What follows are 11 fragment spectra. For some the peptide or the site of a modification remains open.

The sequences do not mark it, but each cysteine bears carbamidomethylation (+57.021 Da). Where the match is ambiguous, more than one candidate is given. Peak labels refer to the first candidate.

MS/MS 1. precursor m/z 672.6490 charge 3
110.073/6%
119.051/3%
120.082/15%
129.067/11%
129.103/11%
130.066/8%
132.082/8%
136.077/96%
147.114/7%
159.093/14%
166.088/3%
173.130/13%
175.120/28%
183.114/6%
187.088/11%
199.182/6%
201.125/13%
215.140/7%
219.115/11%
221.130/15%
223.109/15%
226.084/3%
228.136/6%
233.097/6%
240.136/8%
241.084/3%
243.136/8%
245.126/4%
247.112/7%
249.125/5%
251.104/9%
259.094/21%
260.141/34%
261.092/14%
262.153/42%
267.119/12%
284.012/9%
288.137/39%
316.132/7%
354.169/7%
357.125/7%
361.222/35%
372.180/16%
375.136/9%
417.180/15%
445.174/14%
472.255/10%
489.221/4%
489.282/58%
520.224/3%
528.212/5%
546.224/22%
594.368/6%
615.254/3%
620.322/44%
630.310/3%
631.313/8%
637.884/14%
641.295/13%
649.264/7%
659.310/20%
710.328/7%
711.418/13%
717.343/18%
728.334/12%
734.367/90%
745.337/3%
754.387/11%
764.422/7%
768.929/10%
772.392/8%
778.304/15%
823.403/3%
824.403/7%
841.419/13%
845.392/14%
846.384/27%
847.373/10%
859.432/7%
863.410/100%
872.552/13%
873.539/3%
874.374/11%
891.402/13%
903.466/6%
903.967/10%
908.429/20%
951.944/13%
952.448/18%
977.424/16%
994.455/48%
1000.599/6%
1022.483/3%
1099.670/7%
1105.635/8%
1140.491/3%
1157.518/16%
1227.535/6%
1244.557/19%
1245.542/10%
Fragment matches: [(175.120, "y1"), (262.153, "y2"), (361.222, "y3"), (489.282, "y4"), (620.322, "y5"), (734.367, "y6"), (863.410, "y7"), (994.455, "y8"), (1157.518, "y9"), (1244.557, "y10"), (288.137, "b2"), (417.180, "b3"), (546.224, "b4"), (659.310, "b5"), (772.392, "b6"), (859.432, "b7"), (1022.483, "b8"), (245.126, "y2-17"), (472.255, "y4-17"), (717.343, "y6-17"), (846.384, "y7-17"), (977.424, "y8-17"), (489.221, "y8-17^2"), (1140.491, "y9-17"), (1227.535, "y10-17"), (528.212, "b4-18"), (641.295, "b5-18"), (754.387, "b6-18"), (841.419, "b7-18"), (260.141, "a2"), (631.313, "a5"), (173.130, "int LS-28"), (183.114, "int LS-18"), (201.125, "int LS"), (215.140, "int EL-28"), (223.109, "int SY-28"), (228.136, "int QV"), (233.097, "int ME-28"), (241.084, "int EE-18"), (243.136, "int EL"), (251.104, "int SY"), (259.094, "int EE"), (261.092, "int ME"), (316.132, "int WE"), (354.169, "int EEL-18"), (357.125, "int MEN-18"), (372.180, "int EEL"), (375.136, "int MEN"), (445.174, "int WEE"), (136.077, "Y immonium"), (159.093, "W immonium")]
Sequences that fit: {"TWEELLSYMENMQVSR": 0.99}

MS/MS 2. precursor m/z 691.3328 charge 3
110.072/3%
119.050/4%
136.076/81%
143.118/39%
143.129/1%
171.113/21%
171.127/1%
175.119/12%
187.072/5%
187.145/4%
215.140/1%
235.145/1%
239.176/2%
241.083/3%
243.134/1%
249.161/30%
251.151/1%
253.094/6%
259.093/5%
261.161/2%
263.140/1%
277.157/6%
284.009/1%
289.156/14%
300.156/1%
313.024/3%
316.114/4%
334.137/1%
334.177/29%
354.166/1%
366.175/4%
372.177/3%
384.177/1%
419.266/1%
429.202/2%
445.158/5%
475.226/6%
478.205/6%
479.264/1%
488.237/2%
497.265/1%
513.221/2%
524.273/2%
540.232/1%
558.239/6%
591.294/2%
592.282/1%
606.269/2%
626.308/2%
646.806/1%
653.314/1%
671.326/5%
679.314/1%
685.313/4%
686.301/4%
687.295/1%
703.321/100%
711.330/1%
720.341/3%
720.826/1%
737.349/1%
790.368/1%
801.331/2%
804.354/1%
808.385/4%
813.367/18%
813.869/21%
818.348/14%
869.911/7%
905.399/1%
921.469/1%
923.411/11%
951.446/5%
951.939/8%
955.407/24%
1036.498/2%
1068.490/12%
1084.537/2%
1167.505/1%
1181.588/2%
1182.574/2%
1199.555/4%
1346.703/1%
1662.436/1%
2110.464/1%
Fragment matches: [(175.119, "y1"), (475.226, "y4"), (606.269, "y5"), (703.321, "y6"), (818.348, "y7"), (955.407, "y8"), (478.205, "y8^2"), (1068.490, "y9"), (1181.588, "y10"), (591.294, "y10^2"), (720.341, "y12^2"), (813.367, "y14^2"), (869.911, "y15^2"), (951.446, "y16^2"), (171.113, "b2"), (334.177, "b3"), (686.301, "y6-17"), (646.806, "y11-18^2"), (711.330, "y12-18^2"), (804.354, "y14-18^2"), (143.118, "a2"), (1036.498, "precursor^2"), (187.072, "int GE"), (215.140, "int EL-28"), (235.145, "int VY-28"), (241.083, "int EE-18"), (243.134, "int EL"), (249.161, "int YL-28"), (251.151, "int LH"), (253.094, "int HD"), (259.093, "int EE"), (263.140, "int VY"), (277.157, "int YL"), (300.156, "int LGE"), (316.114, "int GEE"), (354.166, "int EEL-18"), (366.175, "int LHD"), (372.177, "int EEL"), (429.202, "int LGEE"), (445.158, "int GEEE"), (479.264, "int LLHD"), (110.072, "H immonium"), (136.076, "Y immonium"), (813.869, "y14^2 13C")]
Sequences that fit: {"AVYLGEEELLHDPMGQDR": 0.99}

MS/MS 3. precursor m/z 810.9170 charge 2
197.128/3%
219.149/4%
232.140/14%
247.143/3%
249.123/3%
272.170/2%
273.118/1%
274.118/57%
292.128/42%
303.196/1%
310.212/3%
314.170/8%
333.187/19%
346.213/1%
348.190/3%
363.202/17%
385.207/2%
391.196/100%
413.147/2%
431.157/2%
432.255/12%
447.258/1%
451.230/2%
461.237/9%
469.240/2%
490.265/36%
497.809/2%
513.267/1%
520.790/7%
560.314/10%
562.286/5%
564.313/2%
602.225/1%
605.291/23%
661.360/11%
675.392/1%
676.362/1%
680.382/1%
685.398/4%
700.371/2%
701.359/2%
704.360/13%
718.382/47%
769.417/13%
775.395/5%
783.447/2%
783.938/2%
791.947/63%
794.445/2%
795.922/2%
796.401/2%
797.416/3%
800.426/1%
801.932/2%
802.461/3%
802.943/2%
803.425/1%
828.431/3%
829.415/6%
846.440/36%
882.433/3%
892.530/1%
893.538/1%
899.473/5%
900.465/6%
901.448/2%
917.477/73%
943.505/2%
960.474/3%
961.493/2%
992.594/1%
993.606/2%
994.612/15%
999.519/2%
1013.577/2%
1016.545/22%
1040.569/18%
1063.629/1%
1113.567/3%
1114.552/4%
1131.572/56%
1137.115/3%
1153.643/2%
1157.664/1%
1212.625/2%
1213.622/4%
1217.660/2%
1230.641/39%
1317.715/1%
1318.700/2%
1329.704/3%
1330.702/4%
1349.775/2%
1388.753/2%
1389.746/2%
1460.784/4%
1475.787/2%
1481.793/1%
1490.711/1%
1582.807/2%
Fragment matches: [(232.140, "y2"), (333.187, "y3"), (432.255, "y4"), (560.314, "y5"), (661.360, "y6"), (718.382, "y7"), (846.440, "y8"), (917.477, "y9"), (1016.545, "y10"), (1131.572, "y11"), (1230.641, "y12"), (1329.704, "y13"), (292.128, "b2"), (391.196, "b3"), (490.265, "b4"), (605.291, "b5"), (704.360, "b6"), (775.395, "b7"), (960.474, "b9"), (700.371, "y7-18"), (701.359, "y7-17"), (828.431, "y8-18"), (829.415, "y8-17"), (899.473, "y9-18"), (999.519, "y10-17"), (1113.567, "y11-18"), (1114.552, "y11-17"), (1212.625, "y12-18"), (1213.622, "y12-17"), (274.118, "b2-18"), (363.202, "a3"), (676.362, "a6"), (219.149, "int FV-28"), (247.143, "int FV"), (314.170, "int VVD"), (346.213, "int FVV"), (385.207, "int VDVA"), (461.237, "int FVVD"), (1330.702, "y13 13C")]
Sequences that fit: {"[Carbamyl]-TFVVDVAQGTQVTGR": 0.99}

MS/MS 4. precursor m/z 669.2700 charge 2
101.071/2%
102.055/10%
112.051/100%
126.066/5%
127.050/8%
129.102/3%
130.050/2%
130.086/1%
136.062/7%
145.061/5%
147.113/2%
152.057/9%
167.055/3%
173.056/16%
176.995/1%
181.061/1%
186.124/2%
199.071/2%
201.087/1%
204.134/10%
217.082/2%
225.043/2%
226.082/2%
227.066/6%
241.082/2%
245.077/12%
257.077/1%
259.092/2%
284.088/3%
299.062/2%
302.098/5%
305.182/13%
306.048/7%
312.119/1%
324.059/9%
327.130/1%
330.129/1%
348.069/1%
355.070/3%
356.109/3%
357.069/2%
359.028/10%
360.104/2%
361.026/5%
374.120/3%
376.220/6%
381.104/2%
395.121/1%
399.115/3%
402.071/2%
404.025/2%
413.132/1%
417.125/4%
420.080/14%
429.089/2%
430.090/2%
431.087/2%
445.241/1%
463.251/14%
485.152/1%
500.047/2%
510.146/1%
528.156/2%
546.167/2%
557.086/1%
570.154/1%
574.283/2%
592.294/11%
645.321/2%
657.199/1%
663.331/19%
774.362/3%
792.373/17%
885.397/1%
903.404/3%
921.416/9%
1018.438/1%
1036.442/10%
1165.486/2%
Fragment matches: [(147.113, "y1"), (204.134, "y2"), (305.182, "y3"), (376.220, "y4"), (463.251, "y5"), (592.294, "y6"), (663.331, "y7"), (792.373, "y8"), (921.416, "y9"), (1036.442, "y10"), (1165.486, "y11"), (173.056, "b2"), (302.098, "b3"), (417.125, "b4"), (546.167, "b5"), (129.102, "y1-18"), (130.086, "y1-17"), (186.124, "y2-18"), (445.241, "y5-18"), (574.283, "y6-18"), (645.321, "y7-18"), (774.362, "y8-18"), (903.404, "y9-18"), (1018.438, "y10-18"), (284.088, "b3-18"), (399.115, "b4-18"), (528.156, "b5-18"), (657.199, "b6-18"), (145.061, "a2"), (312.119, "int EEA-18"), (330.129, "int EEA"), (356.109, "int EDE-18"), (360.104, "int DED"), (374.120, "int EDE"), (102.055, "E immonium")]
Sequences that fit: {"GDEDEEAESATGK": 0.99}

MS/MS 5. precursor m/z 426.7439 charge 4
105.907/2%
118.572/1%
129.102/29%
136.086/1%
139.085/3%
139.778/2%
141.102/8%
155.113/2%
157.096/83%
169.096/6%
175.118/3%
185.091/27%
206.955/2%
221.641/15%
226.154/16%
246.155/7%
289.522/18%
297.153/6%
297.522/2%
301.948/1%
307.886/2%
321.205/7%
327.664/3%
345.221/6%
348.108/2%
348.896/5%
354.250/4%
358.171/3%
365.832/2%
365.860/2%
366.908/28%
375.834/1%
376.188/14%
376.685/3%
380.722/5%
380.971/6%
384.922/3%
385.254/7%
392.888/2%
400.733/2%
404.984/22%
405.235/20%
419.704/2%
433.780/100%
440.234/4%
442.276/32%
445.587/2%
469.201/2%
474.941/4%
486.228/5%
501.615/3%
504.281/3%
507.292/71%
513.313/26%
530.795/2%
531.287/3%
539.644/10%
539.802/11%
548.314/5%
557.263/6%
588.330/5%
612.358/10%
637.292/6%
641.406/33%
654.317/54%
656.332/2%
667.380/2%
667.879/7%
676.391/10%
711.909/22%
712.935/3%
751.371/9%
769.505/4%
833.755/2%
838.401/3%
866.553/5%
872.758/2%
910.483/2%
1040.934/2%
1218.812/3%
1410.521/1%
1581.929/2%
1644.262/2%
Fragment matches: [(175.118, "y1"), (246.155, "y2"), (345.221, "y3"), (442.276, "y4"), (221.641, "y4^2"), (513.313, "y5"), (641.406, "y6"), (321.205, "y6^2"), (769.505, "y7"), (385.254, "y7^2"), (866.553, "y8"), (433.780, "y8^2"), (289.522, "y8^3"), (548.314, "y10^2"), (612.358, "y11^2"), (676.391, "y12^2"), (711.909, "y13^2"), (474.941, "y13^3"), (507.292, "y14^3"), (380.722, "y14^4"), (539.644, "y15^3"), (404.984, "y15^4"), (185.091, "b2"), (838.401, "b8"), (419.704, "b8^2"), (539.802, "y10-17^2"), (667.380, "y12-18^2"), (667.879, "y12-17^2"), (157.096, "a2"), (141.102, "int PA-28"), (169.096, "int PA"), (226.154, "int PK"), (297.153, "int PAQ"), (354.250, "int PKK"), (358.171, "int KND"), (486.228, "int QKND"), (654.317, "int PAQKND"), (380.971, "y14^4 13C"), (405.235, "y15^4 13C")]
Sequences that fit: {"SPPAQKNDPKKAPVAR": 0.99}

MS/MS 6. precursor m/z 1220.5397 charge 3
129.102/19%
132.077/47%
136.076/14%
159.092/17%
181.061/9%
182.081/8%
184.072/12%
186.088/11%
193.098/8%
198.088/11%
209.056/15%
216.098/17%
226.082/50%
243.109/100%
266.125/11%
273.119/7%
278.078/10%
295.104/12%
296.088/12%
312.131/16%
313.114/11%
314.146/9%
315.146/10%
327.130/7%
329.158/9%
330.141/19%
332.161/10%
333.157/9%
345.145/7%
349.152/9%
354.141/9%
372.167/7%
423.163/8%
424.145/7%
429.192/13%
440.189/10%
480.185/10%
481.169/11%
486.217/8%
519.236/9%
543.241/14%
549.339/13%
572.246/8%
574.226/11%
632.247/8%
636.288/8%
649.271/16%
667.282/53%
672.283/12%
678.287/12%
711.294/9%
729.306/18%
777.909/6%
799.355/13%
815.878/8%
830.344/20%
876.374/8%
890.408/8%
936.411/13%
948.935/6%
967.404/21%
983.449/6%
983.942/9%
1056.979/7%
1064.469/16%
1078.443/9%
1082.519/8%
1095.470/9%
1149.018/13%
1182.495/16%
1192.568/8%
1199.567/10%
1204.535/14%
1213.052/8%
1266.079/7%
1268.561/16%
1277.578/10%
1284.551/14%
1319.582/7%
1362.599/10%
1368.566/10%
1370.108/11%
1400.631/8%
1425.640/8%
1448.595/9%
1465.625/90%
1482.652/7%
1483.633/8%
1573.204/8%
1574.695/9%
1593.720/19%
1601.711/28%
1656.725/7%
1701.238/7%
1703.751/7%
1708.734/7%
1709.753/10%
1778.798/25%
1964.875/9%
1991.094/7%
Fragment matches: [(182.081, "y1"), (345.145, "y2"), (667.282, "y5"), (830.344, "y6"), (967.404, "y7"), (1095.470, "y8"), (1182.495, "y9"), (1368.566, "y10"), (1465.625, "y11"), (1593.720, "y12"), (1778.798, "y14"), (1964.875, "y15"), (1149.018, "y18^2"), (1213.052, "y19^2"), (1370.108, "y21^2"), (1708.734, "y27^2"), (243.109, "b2"), (330.141, "b3"), (678.287, "b6"), (1078.443, "y8-17"), (1448.595, "y11-17"), (1703.751, "y13-18"), (1204.535, "y19-17^2"), (1268.561, "y20-17^2"), (1425.640, "y22-17^2"), (1482.652, "y23-17^2"), (1656.725, "y26-17^2"), (226.082, "b2-17"), (312.131, "b3-18"), (313.114, "b3-17"), (440.189, "b4-18"), (186.088, "int QG"), (198.088, "int QS-18"), (216.098, "int QS"), (266.125, "int QH"), (273.119, "int SQG"), (314.146, "int QQG"), (315.146, "int QW"), (333.157, "int GQF"), (349.152, "int QGY"), (372.167, "int WGQ"), (519.236, "int GQFW"), (636.288, "int PWSQH"), (799.355, "int PWSQHY"), (136.076, "Y immonium"), (159.092, "W immonium")]
Sequences that fit: {"NQSQGYNQWQQGQFWGQKPWSQHYHQGYY with an M+1 precursor": 0.35, "NQSQGYN[Deamidated]QWQQGQFWGQKPWSQHYHQGYY": 0.25, "NQSQGYNQ[Deamidated]WQQGQFWGQKPWSQHYHQGYY": 0.15, "NQSQGYNQWQ[Deamidated]QGQFWGQKPWSQHYHQGYY": 0.10}

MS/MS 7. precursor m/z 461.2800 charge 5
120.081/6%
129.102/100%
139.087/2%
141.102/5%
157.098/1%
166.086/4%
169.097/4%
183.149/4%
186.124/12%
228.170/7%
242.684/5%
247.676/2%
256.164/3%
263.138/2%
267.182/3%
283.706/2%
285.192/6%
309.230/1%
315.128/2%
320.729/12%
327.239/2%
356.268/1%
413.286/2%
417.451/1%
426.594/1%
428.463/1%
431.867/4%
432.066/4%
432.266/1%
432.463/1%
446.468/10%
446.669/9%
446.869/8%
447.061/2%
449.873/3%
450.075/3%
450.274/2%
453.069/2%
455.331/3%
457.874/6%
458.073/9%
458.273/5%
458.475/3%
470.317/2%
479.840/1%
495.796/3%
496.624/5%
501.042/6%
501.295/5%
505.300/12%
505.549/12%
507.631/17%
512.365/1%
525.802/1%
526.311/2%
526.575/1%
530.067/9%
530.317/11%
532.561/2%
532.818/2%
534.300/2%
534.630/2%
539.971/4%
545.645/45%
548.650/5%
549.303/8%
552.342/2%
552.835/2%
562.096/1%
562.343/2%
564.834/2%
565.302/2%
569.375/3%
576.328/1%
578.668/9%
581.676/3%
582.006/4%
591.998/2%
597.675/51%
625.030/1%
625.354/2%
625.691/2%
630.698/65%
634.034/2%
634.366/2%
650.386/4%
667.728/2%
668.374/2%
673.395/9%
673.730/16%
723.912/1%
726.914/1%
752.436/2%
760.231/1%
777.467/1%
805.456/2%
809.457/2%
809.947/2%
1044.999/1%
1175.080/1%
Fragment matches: [(166.086, "y1"), (777.467, "y7"), (495.796, "y9^2"), (552.342, "y10^2"), (507.631, "y14^3"), (545.645, "y15^3"), (578.668, "y16^3"), (597.675, "y17^3"), (630.698, "y18^3"), (673.395, "y19^3"), (449.873, "y21^5"), (186.124, "b2"), (285.192, "b3"), (413.286, "b4"), (569.375, "b6"), (650.386, "y12-17^2"), (723.912, "y13-17^2"), (752.436, "y14-17^2"), (809.457, "y15-17^2"), (169.097, "b2-17"), (267.182, "b3-18"), (247.676, "b5-18^2"), (457.874, "precursor-17^5"), (129.102, "int VG-28"), (157.098, "int VG"), (228.170, "int KV"), (256.164, "int VGV"), (327.239, "int VKV"), (455.331, "int KVKV"), (120.081, "F immonium"), (450.075, "y21^5 13C"), (450.274, "y21^5 13C2"), (458.073, "precursor-17^5 13C"), (458.273, "precursor-17^5 13C2"), (458.475, "precursor-17^5 13C3"), (673.730, "y19^3 13C")]
Sequences that fit: {"GKVKVGVNGFGRIGRLVTRAAF": 0.99}

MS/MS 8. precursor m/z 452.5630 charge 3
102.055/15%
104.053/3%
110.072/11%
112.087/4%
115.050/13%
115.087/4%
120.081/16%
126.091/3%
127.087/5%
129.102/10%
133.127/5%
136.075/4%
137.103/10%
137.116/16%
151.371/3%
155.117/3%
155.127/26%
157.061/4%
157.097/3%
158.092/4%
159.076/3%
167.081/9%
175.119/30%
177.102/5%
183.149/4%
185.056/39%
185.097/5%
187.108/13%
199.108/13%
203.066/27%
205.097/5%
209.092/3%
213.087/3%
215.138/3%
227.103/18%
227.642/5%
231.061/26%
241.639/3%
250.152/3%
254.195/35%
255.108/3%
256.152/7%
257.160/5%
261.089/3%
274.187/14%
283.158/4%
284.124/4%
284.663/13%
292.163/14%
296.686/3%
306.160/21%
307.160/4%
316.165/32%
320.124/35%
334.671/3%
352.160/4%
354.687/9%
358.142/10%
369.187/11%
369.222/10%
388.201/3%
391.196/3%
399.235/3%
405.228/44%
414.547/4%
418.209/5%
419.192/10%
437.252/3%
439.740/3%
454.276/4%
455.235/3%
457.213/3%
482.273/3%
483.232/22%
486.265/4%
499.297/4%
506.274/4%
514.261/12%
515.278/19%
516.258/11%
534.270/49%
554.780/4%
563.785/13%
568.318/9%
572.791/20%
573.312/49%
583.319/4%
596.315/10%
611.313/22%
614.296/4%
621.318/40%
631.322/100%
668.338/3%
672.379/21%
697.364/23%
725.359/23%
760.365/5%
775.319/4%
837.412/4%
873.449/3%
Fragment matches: [(175.119, "y1"), (274.187, "y2"), (405.228, "y3"), (534.270, "y4"), (631.322, "y5"), (316.165, "y5^2"), (760.365, "y6"), (873.449, "y7"), (515.278, "y8^2"), (572.791, "y9^2"), (621.318, "y10^2"), (414.547, "y10^3"), (115.050, "b2"), (483.232, "b5"), (596.315, "b6"), (725.359, "b7"), (158.092, "y1-17"), (257.160, "y2-17"), (388.201, "y3-17"), (516.258, "y4-18"), (614.296, "y5-17"), (307.160, "y5-18^2"), (506.274, "y8-18^2"), (563.785, "y9-18^2"), (455.235, "a5"), (568.318, "a6"), (697.364, "a7"), (358.142, "int PEM"), (369.187, "int PDR"), (399.235, "int RLE"), (457.213, "int PEMV"), (482.273, "int PDRL"), (514.261, "int DRLE"), (611.313, "int PDRLE"), (102.055, "E immonium"), (104.053, "M immonium"), (112.087, "R-17 immonium")]
Sequences that fit: {"GGPDRLEPEMVR": 0.99}

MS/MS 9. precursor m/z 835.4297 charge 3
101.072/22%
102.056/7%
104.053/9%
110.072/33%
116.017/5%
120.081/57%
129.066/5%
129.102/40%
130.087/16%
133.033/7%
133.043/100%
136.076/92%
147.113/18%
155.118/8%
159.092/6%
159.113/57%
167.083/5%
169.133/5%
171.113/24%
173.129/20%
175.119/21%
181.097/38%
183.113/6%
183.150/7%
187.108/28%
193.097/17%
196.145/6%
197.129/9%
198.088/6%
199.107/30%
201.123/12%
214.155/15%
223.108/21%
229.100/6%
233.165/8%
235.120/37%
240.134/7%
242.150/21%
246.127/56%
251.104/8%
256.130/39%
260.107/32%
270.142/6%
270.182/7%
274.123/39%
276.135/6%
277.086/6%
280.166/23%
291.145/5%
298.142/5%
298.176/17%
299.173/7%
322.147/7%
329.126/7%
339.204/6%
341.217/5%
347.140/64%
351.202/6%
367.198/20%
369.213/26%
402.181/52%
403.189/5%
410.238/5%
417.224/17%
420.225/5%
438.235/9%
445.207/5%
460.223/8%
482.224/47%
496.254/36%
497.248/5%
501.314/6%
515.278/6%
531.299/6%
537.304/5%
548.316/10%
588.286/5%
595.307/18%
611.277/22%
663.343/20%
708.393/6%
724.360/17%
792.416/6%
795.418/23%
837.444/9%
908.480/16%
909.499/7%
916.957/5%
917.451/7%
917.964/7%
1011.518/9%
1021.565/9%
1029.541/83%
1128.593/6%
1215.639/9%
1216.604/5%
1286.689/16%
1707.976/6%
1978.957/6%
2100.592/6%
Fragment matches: [(147.113, "y1"), (367.198, "y3"), (482.224, "y4"), (595.307, "y5"), (708.393, "y6"), (795.418, "y7"), (1029.541, "y9"), (515.278, "y9^2"), (1128.593, "y10"), (1215.639, "y11"), (1286.689, "y12"), (792.416, "y15^2"), (187.108, "b2"), (347.140, "b3"), (460.223, "b4"), (588.286, "b5"), (129.102, "y1-18"), (130.087, "y1-17"), (1011.518, "y9-18"), (329.126, "b3-18"), (159.113, "a2"), (280.166, "int PTV-18"), (298.176, "int PTV"), (299.173, "int QIG"), (369.213, "int PTVA"), (402.181, "int CLQ"), (548.316, "int PHSII"), (663.343, "int PHSIIN[Deamidated]"), (101.072, "Q immonium"), (110.072, "H immonium"), (133.043, "C(cam) immonium"), (136.076, "Y immonium")]
Sequences that fit: {"SVCLQIGYPTVASVPHSIIN[Deamidated]GYK": 0.99}

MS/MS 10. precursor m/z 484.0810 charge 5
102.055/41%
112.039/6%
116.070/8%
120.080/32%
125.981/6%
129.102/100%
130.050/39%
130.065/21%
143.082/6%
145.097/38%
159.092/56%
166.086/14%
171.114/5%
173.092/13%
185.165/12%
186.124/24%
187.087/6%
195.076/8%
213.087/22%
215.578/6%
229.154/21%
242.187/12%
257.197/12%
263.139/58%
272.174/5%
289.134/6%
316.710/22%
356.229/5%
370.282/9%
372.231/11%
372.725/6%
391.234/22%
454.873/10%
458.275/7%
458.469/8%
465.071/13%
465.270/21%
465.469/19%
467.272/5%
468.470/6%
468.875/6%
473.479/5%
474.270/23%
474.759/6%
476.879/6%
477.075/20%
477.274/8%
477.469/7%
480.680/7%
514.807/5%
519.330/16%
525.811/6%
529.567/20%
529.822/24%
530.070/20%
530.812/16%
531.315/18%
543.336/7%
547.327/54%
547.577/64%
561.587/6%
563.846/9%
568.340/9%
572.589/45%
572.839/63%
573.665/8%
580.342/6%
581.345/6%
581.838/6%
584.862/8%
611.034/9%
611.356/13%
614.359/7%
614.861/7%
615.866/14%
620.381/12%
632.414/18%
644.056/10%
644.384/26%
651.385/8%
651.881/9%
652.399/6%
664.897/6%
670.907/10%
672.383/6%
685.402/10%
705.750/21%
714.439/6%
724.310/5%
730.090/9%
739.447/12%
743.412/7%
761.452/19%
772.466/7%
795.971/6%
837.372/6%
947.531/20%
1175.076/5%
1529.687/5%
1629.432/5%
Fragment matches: [(166.086, "y1"), (263.139, "y2"), (391.234, "y3"), (519.330, "y4"), (632.414, "y5"), (316.710, "y5^2"), (761.452, "y6"), (947.531, "y7"), (474.270, "y7^2"), (530.812, "y8^2"), (580.342, "y9^2"), (615.866, "y10^2"), (651.385, "y11^2"), (705.750, "y18^3"), (458.275, "y20^5"), (130.050, "b1"), (465.270, "y7-18^2"), (213.087, "b2-18"), (102.055, "a1"), (480.680, "precursor-17^5"), (356.229, "int AGKV"), (370.282, "int LKK"), (120.080, "F immonium"), (159.092, "W immonium"), (531.315, "y8^2 13C"), (651.881, "y11^2 13C")]
Sequences that fit: {"[Acetyl]-STAGKVIKCKAAVLWELKKPF": 0.99}

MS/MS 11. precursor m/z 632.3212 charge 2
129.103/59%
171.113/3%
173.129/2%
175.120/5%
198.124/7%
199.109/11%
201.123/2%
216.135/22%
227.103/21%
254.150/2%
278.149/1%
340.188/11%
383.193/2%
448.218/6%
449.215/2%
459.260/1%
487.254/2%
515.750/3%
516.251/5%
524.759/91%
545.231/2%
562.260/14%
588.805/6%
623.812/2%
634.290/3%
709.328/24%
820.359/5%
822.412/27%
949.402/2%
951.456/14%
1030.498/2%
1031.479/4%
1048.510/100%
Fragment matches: [(175.120, "y1"), (448.218, "y4"), (562.260, "y5"), (709.328, "y6"), (822.412, "y7"), (951.456, "y8"), (1048.510, "y9"), (524.759, "y9^2"), (588.805, "y10^2"), (216.135, "b2"), (545.231, "y5-17"), (1030.498, "y9-18"), (1031.479, "y9-17"), (515.750, "y9-18^2"), (198.124, "b2-18"), (199.109, "b2-17"), (623.812, "precursor-17^2"), (227.103, "int PE"), (340.188, "int PEL"), (487.254, "int PELF")]
Sequences that fit: {"SKPELFNGSER": 0.99}

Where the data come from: Sample source (organism): Homo sapiens. The data were collected using HCD fragmentation.